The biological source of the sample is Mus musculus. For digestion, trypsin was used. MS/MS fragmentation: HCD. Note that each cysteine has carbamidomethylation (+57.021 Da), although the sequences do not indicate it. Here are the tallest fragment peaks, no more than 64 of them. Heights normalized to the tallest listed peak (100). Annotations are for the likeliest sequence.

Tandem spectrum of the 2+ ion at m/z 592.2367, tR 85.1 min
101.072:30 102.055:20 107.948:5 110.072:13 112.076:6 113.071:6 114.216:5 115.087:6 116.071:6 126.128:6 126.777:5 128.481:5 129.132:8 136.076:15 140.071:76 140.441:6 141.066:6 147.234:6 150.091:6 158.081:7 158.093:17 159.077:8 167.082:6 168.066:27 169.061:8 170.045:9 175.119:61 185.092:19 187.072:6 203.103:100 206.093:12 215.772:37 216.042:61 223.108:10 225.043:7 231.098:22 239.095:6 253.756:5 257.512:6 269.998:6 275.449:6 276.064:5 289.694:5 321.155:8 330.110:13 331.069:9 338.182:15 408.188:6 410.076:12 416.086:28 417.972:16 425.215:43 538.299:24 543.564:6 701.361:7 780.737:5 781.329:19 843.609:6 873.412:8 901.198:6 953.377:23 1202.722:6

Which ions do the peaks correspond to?
175.119 [y1]; 338.182 [y2]; 425.215 [y3]; 538.299 [y4]; 781.329 [y5]; 953.377 [y7]; 231.098 [b2]; 158.093 [y1-17]; 321.155 [y2-17]; 408.188 [y3-17]; 203.103 [a2]; 416.086 [internal GDY[Phospho]]; 102.055 [E immonium]; 136.076 [Y immonium]; 216.042 [Y(ph) immonium]

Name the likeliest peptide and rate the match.
TEGDY[Phospho]LSYR (confidence 99%)

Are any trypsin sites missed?
None present.

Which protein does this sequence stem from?
Erbin (Erbin, Q80TH2), residues 1093 to 1101.

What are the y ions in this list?
y1, y2, y3, y4, y5 and y7.